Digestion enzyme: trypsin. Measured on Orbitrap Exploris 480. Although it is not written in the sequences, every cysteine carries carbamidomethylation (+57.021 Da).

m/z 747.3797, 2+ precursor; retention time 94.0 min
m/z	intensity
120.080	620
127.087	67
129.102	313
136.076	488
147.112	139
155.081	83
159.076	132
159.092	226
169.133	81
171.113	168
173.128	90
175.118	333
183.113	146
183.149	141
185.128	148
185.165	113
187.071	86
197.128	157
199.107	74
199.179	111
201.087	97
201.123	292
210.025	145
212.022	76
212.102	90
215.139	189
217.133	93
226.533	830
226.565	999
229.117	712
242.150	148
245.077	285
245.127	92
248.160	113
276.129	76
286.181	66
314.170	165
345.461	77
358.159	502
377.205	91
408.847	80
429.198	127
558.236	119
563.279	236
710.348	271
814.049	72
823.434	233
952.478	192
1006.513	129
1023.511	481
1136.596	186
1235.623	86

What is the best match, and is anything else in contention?
IDEIAEIFWETK - near certain

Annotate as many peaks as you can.
147.112: y1
248.160: y2
377.205: y3
563.279: y4
710.348: y5
823.434: y6
952.478: y7
1023.511: y8
1136.596: y9
229.117: b2
358.159: b3
129.102: y1-H2O
201.123: a2
314.170: internal EIA
429.198: internal DEIA
120.080: imm F
159.092: imm W

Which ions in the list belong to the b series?
b2 and b3.

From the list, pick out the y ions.
y1, y2, y3, y4, y5, y6, y7, y8 and y9.